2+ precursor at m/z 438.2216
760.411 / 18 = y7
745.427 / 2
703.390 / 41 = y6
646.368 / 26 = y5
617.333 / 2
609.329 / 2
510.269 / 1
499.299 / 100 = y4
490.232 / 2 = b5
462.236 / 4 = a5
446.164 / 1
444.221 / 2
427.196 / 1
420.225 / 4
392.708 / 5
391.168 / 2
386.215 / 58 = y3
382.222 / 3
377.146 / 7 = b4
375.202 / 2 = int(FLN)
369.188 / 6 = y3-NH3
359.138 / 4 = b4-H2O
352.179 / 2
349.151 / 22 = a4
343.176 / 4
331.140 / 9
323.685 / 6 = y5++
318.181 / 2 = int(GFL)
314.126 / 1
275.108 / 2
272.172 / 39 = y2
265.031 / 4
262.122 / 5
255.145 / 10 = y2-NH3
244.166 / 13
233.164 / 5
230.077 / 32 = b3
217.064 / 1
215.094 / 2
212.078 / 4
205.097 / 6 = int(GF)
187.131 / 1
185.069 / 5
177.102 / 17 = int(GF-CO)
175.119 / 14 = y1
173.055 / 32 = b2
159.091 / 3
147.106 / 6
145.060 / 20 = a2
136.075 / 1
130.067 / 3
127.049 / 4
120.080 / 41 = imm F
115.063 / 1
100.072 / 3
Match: N(+0.98)GGFLNPR
Match probability: 99%
Lower-ranked matches: none
Mods: deamidation on N1 | Elemental formula: C38H58N12O12 | Share of listed intensity explained: 83% | Backbone bonds with an ion: 7 of 7 | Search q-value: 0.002 | Precursor neutral mass: 874.429 Da

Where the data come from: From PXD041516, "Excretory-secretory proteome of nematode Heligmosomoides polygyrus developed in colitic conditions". Derived from Heligmosomoides polygyrus bakeri. Sample conditions: material: excretory-secretory products; time: L4 stage (6 days post infection). Peptides were produced with trypsin as the protease. Data acquired on LTQ Orbitrap Elite.